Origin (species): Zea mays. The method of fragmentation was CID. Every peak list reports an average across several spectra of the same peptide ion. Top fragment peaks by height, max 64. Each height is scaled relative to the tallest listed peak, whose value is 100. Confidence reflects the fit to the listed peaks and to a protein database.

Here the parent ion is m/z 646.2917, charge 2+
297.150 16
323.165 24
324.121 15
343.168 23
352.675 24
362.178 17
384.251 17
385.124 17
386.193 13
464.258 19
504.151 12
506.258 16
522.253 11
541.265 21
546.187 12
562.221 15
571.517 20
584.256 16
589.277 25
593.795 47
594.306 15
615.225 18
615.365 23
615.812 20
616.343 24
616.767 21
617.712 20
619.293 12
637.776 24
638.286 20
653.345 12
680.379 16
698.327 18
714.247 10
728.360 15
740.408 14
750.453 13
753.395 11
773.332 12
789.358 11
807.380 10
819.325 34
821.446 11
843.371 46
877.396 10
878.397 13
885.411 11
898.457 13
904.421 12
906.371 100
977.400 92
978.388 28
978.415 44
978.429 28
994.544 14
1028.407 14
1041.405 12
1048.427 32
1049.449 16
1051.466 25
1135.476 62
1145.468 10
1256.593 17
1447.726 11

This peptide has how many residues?
Number of residues: 13.

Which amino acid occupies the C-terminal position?
R = arginine.

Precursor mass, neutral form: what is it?
Result 1290.569 Da; calc: (m/z − 1.00728) × 2.

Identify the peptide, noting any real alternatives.
* GVSAASDDDLDAR (firm)

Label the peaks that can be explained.
589.277  y5
819.325  y7
906.371  y8
977.400  y9
1048.427  y10
1135.476  y11
386.193  b5
343.168  y3-H2O
297.150  b4-H2O
1028.407  b11-H2O
637.776  prec-NH3^2
638.286  prec-NH3^2 iso1
978.388  y9 iso1
978.415  y9 iso1

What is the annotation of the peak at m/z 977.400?
What appears at m/z 977.400 is y9, namely the last 9 residues (ASDDDLDAR), charge 1+.

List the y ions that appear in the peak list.
y5, y7, y8, y9, y10 and y11.